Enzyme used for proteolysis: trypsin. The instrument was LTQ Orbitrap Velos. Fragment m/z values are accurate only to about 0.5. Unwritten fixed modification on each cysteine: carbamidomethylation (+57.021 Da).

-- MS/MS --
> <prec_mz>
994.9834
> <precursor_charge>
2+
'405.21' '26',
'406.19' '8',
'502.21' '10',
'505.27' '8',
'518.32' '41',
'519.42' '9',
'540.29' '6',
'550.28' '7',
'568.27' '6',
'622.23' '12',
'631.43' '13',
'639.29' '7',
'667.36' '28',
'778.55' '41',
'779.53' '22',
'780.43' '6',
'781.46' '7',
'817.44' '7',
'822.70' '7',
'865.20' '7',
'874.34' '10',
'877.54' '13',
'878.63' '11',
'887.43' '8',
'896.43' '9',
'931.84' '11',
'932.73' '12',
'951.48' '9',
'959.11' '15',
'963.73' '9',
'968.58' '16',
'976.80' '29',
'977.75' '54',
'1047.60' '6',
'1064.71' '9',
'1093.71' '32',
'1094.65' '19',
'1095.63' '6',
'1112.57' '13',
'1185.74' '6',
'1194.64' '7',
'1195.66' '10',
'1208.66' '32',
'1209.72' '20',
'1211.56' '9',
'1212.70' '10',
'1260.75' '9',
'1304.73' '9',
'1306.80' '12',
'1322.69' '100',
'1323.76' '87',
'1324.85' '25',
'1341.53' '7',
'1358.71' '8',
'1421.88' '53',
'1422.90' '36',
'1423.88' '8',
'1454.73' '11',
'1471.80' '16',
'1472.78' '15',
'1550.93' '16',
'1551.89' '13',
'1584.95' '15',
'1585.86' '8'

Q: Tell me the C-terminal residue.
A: The residue is arginine (R).

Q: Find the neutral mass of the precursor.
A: 1987.952 Da, the result of (m/z minus 1.00728) times 2.

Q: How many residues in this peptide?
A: Residue count: 17.

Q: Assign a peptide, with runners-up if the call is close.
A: YGAFEVNDTDVFILTER - 0.99

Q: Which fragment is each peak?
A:
405.21  y3
518.32  y4
631.43  y5
778.55  y6
877.54  y7
1093.71  y9
1208.66  y10
1322.69  y11
1421.88  y12
1550.93  y13
568.27  b5
667.36  b6
781.46  b7
896.43  b8
1112.57  b10
1211.56  b11
1358.71  b12
1471.80  b13
1584.95  b14
1304.73  y11-H2O
550.28  b5-H2O
1194.64  b11-NH3
1341.53  b12-NH3
1454.73  b13-NH3
540.29  a5
639.29  a6
406.19  y3 isotope
519.42  y4 isotope
779.53  y6 isotope
1094.65  y9 isotope
1209.72  y10 isotope
1323.76  y11 isotope
1422.90  y12 isotope
1472.78  b13 isotope
1551.89  y13 isotope
1585.86  b14 isotope